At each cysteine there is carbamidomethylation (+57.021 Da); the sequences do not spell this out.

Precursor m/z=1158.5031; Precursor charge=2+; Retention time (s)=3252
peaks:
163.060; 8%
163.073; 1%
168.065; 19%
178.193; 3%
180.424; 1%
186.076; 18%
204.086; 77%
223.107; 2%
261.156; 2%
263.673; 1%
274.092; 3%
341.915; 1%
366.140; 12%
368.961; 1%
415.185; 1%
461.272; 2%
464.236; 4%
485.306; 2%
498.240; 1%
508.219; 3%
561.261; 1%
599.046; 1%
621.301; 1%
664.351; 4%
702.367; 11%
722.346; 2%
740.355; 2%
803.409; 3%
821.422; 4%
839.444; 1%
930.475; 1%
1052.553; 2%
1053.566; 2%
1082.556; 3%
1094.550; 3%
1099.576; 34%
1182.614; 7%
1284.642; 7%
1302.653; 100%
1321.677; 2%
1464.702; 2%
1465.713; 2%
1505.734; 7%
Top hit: SYAGFLTVN[Glycan:HexNAc2Hex5]K
Est. probability: 90%
Theoretical neutral mass: 2314.9938 Da
Mass error: -0.9 ppm
Backbone bonds with an ion: 3 of 9
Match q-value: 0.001
From protein: Probable serine carboxypeptidase CPVL (CPVL, Q9H3G5)
Measured neutral mass: 2314.992 Da
Residues the ladder does not order: S1-L6, N9-K10
Peak annotations:
168.065: ox HexNAc-2H2O
186.076: ox HexNAc-H2O
204.086: ox HexNAc
223.107: a2
261.156: y2
366.140: ox HexHexNAc
461.272: y4
508.219: b5-H2O
621.301: b6-H2O
722.346: b7-H2O
740.355: b7
821.422: b8-H2O
839.444: b8
1099.576: Y0
1302.653: Y1
1505.734: Y2

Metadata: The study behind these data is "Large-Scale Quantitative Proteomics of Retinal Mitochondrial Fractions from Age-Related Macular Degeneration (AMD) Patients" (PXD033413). Organism(s): Homo sapiens. Sample details: material: retinal pigment epithelium, organelle-enriched fraction; clinical group: early AMD (Minnesota Grading System stage 2). Digest: trypsin. The instrument was Orbitrap Fusion Lumos.